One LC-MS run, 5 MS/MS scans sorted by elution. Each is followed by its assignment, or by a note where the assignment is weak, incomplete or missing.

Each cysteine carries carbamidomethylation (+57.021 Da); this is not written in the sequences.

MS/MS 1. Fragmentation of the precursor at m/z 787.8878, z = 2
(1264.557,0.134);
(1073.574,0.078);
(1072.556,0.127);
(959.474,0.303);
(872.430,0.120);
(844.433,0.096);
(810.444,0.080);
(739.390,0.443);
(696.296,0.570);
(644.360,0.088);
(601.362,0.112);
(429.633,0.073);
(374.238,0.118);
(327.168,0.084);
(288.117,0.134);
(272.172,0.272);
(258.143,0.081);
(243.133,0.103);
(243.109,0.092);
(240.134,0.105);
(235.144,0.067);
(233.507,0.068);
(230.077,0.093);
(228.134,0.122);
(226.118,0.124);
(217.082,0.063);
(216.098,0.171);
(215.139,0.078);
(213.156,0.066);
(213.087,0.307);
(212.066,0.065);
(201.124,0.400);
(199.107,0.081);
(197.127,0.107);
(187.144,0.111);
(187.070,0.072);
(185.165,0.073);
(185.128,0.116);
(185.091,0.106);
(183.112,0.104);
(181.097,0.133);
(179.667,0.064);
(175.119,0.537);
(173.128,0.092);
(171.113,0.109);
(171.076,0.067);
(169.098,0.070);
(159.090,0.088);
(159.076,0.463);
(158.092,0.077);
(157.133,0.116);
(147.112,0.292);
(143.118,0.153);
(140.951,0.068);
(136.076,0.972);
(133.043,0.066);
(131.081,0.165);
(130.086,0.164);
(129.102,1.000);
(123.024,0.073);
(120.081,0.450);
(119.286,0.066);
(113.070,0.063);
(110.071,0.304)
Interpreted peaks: y(1) = 147.112, y(3) = 374.238, y(5) = 601.362, y(8) = 959.474, y(9) = 1072.556, b(2) = 159.076, b(3) = 288.117, y(1)-H2O = 129.102, y(1)-NH3 = 130.086, a(2) = 131.081
Best hit: SAETNIDQDINNLK
Assignment confidence: 0.95
Runners-up: nothing close
Calculated mass: 1573.7584 Da
Mass error: +1.7 ppm

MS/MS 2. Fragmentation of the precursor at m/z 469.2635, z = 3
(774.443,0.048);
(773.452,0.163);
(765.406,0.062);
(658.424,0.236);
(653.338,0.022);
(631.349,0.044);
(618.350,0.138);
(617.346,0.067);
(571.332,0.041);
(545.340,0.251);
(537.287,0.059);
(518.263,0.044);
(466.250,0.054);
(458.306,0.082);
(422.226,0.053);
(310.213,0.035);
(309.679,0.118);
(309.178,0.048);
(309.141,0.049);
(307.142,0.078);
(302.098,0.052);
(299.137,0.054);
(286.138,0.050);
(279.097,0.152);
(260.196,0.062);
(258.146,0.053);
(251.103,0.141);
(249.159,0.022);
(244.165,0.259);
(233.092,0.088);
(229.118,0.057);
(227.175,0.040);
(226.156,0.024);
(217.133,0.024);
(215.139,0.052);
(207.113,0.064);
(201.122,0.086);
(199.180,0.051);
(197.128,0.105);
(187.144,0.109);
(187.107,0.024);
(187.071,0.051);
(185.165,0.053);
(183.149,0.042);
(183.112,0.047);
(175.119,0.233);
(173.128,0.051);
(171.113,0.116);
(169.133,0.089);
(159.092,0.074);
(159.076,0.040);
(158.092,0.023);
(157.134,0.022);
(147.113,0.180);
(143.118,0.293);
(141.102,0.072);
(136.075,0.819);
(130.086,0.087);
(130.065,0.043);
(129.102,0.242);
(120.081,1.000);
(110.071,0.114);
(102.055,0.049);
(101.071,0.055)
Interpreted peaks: y(1) = 147.113, y(2) = 244.165, b(4) = 518.263, b(5) = 631.349, y(1)-H2O = 129.102, y(1)-NH3 = 130.086, y(2)-H2O = 226.156, internal-ADV = 286.138, immonium E = 102.055, immonium F = 120.081
Best hit: M(ox)KIELFADVVPK
Assignment confidence: 0.60
Runners-up: nothing close

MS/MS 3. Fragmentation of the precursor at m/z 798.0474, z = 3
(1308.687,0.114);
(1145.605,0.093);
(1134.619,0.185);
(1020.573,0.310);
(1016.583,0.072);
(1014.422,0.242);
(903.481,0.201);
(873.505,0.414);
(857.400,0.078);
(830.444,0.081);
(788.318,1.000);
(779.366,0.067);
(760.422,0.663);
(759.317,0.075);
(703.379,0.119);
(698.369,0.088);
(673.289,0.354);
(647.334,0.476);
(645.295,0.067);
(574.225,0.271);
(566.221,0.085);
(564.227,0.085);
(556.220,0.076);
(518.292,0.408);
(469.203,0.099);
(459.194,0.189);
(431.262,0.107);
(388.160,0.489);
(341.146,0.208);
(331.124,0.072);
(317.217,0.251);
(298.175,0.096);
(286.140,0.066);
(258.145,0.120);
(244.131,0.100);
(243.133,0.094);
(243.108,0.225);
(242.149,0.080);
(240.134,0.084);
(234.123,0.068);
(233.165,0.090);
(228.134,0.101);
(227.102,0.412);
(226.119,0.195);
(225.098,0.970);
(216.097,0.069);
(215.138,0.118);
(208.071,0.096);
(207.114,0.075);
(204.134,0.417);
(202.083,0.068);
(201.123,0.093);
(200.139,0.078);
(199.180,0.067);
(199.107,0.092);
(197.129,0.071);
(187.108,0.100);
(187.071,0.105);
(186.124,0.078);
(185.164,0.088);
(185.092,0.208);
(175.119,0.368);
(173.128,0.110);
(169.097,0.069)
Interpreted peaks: none
Best hit: none found

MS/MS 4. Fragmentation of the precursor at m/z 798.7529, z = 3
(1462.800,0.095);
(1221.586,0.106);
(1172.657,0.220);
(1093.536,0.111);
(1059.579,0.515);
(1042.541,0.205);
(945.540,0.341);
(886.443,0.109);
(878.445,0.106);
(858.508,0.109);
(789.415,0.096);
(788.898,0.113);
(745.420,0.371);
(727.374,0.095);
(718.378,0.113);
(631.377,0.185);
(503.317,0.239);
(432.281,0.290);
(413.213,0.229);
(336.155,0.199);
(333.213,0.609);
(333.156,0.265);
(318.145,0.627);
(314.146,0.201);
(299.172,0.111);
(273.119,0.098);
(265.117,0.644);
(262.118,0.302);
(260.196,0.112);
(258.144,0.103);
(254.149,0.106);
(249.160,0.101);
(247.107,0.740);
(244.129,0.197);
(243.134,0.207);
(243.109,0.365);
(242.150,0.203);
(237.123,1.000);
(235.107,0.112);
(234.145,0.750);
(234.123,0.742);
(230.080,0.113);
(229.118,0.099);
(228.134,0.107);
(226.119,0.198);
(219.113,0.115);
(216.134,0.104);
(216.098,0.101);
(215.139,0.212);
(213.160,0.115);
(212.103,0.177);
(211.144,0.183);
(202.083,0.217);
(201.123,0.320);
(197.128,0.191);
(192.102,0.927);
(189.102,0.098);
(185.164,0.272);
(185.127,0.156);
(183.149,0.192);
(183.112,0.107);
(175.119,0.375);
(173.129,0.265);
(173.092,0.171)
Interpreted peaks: y(2) = 234.145, y(3) = 333.213, y(4) = 432.281, y(5) = 503.317, y(6) = 631.377, y(7) = 745.420, y(8) = 858.508, y(9) = 945.540, y(10) = 1059.579, y(11) = 1172.657, b(2) = 265.117, b(3) = 336.155, b(7) = 878.445, b(9) = 1093.536, b(10) = 1221.586, y(2)-H2O = 216.134, y(10)-NH3 = 1042.541, b(2)-H2O = 247.107, b(3)-H2O = 318.145, a(2) = 237.123, internal-TA = 173.092, internal-SL-CO = 173.129, internal-SL-H2O = 183.112, internal-AL = 185.127, internal-SL = 201.123, internal-NS = 202.083, internal-TN = 216.098, internal-LN = 228.134, internal-LD = 229.118, internal-QL = 242.150, internal-NQ = 243.109, internal-DK = 244.129, internal-QAV = 299.172, internal-NQA = 314.146, internal-NQAV = 413.213
Best hit: YTALDKWTNQLNSLNQAVVSK selected as M+1
Assignment confidence: 0.90
Runners-up: nothing close
Calculated mass: 2392.2387 Da

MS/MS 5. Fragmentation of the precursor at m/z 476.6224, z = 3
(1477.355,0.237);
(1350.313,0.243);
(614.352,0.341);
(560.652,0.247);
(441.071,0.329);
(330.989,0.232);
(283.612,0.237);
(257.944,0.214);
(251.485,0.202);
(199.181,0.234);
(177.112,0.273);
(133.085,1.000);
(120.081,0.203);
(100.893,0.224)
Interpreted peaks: b(5) = 614.352
Best hit: IARCLLAVRSLR
Assignment confidence: 0.50
Runners-up: nothing close

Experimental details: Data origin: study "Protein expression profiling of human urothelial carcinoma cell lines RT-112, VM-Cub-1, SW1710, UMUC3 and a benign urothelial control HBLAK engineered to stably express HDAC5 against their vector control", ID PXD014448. The sample is from Homo sapiens. Recorded for this sample: strain: UM-UC-3; material: cultured cells; genotype: HDAC5 overexpression (lentiviral); health: urothelial carcinoma; medium: DMEM GlutaMAX with 10% fetal calf serum. Protease: trypsin. The mass spectrometer used was Q Exactive, with HCD as the fragmentation method.